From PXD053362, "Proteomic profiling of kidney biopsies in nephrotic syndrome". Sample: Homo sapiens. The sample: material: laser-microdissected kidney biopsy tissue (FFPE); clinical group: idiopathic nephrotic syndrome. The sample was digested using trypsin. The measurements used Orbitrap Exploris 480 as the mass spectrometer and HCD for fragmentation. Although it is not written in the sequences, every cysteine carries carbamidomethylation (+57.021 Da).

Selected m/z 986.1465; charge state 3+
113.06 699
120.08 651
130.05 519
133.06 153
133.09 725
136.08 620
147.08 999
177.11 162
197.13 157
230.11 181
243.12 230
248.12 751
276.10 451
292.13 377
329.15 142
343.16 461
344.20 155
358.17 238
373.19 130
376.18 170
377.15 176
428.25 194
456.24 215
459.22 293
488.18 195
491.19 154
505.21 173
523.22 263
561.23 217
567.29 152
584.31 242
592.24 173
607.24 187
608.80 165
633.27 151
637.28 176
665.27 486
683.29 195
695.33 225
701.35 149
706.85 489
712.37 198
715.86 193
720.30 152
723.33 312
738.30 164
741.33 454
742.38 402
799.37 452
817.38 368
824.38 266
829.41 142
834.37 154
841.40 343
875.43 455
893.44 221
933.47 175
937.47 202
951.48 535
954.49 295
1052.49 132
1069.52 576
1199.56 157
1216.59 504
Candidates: {"LDNLQQEIDFLTALYQAELSQM(ox)QTQ": "very strong, 99%"}
PTMs: oxidation on M22
Calculated mass: 2955.4172 Da
Error: +0.2 ppm
Cleavages seen: 13 of 24
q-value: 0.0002
Source protein: Keratin, type II cytoskeletal 1 (KRT1, P04264)
Protein positions: 305-329
Organism: Homo sapiens
Interpreted peaks: 147.08: y1 | 248.12: y2 | 120.08: Imm-F | 136.08: Imm-Y | 1069.52: b9 | 130.05: y1-NH3 | 1216.59: b10 | 343.16: b3 | 276.10: QM(ox) internal | 292.13: YQ internal | 841.40: b7 | 954.49: b8 | 459.22: y4-CH4SO | 824.38: b7-NH3 | 523.22: y4 | 584.31: b5 | 358.17: y3-H2O | 695.33: b6-NH3 | 456.24: b4 | 712.37: b6 | 428.25: a4 | 230.11: y2-H2O | 377.15: M(ox)QT internal | 505.21: y4-H2O | 376.18: y3 | 738.30: y6 | 1199.56: b10-NH3 | 834.37: y7-NH3 | 491.19: SQM(ox)Q internal | 720.30: y6-H2O | 633.27: y5-H2O | 329.15: QAE internal | 1052.49: b9-NH3